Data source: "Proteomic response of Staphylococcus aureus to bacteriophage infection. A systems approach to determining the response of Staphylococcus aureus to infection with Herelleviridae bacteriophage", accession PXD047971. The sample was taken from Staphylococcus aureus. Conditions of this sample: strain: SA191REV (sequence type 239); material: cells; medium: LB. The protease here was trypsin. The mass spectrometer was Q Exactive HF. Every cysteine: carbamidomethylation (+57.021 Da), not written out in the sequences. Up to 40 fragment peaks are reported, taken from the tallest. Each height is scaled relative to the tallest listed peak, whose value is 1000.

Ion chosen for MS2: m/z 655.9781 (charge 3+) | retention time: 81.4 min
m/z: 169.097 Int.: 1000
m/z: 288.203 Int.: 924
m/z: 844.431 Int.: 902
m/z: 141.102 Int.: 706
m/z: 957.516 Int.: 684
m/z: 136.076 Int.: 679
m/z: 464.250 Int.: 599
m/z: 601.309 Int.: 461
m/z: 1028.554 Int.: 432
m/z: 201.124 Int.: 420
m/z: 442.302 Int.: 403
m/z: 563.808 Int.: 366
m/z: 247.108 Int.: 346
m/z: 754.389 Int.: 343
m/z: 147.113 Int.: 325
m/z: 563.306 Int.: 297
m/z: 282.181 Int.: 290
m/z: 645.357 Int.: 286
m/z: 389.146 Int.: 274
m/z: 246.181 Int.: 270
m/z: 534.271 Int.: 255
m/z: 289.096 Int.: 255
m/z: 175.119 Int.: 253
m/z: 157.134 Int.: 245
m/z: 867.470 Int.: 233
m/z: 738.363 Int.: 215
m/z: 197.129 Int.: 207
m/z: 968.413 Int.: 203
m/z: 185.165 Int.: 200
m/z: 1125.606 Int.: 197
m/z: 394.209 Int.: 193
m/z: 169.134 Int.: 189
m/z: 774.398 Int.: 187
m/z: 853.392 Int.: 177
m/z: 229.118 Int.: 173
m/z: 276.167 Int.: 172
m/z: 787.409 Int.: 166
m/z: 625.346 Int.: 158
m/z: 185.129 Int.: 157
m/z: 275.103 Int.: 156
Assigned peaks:
mz,ion
147.113,y1
185.165,a2
246.181,y2
534.271,y4
625.346,b5
738.363,y6
754.389,b6
853.392,y7
867.470,b7
968.413,y8
Putative peptide: VLQHFELMDDGFCQVK
How sure: confident, 99%
Modifications: only the fixed ones
Elemental formula: C87H132N22O26S2
Intensity explained: 17%
Cleavages seen: 9 of 15
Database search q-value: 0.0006
Neutral mass: 1964.912 Da
Specificity: one end was not made by the enzyme